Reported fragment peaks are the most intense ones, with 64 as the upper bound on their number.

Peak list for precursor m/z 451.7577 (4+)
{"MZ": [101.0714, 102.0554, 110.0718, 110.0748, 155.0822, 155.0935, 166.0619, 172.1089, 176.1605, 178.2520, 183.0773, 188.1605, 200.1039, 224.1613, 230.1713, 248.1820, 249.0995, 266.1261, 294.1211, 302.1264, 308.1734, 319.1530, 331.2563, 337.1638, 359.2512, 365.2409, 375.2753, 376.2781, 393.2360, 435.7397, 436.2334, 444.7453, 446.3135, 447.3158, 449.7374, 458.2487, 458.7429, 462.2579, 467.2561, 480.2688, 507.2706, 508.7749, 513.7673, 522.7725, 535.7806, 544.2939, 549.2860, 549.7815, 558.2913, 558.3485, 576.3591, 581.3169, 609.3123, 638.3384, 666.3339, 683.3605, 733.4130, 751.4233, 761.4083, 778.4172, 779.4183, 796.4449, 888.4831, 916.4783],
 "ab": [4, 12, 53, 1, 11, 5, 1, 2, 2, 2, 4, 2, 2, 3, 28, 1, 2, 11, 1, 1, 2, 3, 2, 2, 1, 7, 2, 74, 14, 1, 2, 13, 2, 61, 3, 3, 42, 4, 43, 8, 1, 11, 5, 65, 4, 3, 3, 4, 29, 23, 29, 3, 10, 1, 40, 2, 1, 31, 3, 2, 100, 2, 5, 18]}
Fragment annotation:
376.28 y1
447.32 y2
224.16 y2++
576.36 y3
393.24 b1
480.27 b2
609.31 b3
666.33 b4
779.42 b5
916.48 b6
458.74 b6++
522.77 b7++
558.29 b8++
359.25 y1-NH3
558.35 y3-H2O
462.26 b2-H2O
761.41 b5-H2O
449.74 b6-H2O++
513.77 b7-H2O++
549.29 b8-H2O++
549.78 b8-NH3++
365.24 a1
581.32 a3
638.34 a4
751.42 a5
888.48 a6
172.11 QA-CO internal
200.10 QA internal
266.13 HQ internal
308.17 GLH internal
337.16 HQA internal
436.23 GLHQ internal
101.07 Imm-Q
102.06 Imm-E
110.07 Imm-H
230.17 intact tag
Assignment: [+229.1629]-YSEGLHQAIEAK[+229.1629] (confidence 99%)
Modifications: a TMT 6/10/11-plex tag on the N-terminus and a TMT 6/10/11-plex tag on K12
Elemental formula: C75[13C]8H132N18[15N]2O24
Calculated mass: 1802.9932 Da
Bonds covered: 11 of 11
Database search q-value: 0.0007
Taxon: Desulfitobacterium hafniense
Neutral mass: 1803.002 Da
Order not shown by the fragments: none

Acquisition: The analysed material came from Desulfitobacterium hafniense DCB-2. Recorded for this sample: strain: DCB-2; material: cells; extract: OFF-Gel peptide fraction; fraction: 05. Peptides were produced with trypsin as the protease. Mass spectrometer: Orbitrap Fusion Lumos. Fragmentation method: HCD.